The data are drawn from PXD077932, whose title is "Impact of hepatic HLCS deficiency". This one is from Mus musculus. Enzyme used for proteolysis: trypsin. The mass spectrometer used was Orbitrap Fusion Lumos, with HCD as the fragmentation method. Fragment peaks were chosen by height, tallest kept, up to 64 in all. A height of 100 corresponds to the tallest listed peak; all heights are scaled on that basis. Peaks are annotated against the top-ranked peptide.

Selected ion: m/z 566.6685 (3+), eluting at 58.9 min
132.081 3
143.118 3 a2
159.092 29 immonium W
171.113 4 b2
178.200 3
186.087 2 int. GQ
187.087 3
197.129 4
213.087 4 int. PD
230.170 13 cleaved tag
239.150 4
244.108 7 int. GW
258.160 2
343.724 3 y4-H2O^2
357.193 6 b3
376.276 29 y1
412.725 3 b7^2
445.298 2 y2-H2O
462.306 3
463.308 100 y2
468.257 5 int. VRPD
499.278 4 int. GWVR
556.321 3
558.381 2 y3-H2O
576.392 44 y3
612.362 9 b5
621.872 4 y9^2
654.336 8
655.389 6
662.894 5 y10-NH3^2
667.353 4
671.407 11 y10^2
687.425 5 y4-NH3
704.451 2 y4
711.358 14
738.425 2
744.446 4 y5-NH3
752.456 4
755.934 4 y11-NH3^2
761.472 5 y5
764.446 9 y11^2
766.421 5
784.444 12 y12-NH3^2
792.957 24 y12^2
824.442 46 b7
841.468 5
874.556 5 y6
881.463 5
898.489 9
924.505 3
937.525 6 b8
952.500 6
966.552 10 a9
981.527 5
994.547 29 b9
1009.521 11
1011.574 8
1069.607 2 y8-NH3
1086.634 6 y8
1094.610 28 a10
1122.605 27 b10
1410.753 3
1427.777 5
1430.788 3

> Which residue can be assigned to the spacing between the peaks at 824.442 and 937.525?
A residue mass of 113.084, that of leucine or isoleucine (L/I), matches the observed gap of 113.083.

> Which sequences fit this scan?
LGWVRPDLGQLSK[TMT6plex] (confidence 99%)

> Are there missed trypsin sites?
None were missed.

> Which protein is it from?
NADH dehydrogenase [ubiquinone] 1 alpha subcomplex subunit 8 (Ndufa8, Q9DCJ5), residues 115 to 127.

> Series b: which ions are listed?
b2, b3, b5, b7, b8, b9 and b10.